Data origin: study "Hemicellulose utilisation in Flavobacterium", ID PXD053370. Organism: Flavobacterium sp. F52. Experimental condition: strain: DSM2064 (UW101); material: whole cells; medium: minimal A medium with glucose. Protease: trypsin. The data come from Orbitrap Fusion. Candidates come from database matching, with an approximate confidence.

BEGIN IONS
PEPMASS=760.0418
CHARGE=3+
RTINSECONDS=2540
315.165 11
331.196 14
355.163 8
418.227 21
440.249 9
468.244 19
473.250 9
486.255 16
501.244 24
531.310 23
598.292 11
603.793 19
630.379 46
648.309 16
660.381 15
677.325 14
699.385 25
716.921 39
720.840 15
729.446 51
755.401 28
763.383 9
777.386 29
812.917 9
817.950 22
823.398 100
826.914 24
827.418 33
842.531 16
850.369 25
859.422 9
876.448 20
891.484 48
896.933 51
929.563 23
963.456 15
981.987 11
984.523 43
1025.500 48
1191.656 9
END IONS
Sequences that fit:
1) EVSGLFPFEYIHVAGDEVNR | very likely, 90%
Modified residues: none; Elemental formula: C104H152N26O32; Bonds covered: 5 of 19; Neutral mass: 2277.104 Da
Fragment matches:
859.422  y8+
823.398  y14++
896.933  y15++
981.987  y17++
1025.500  y18++
486.255  b5+
355.163  b4-H2O+
468.244  b5-H2O+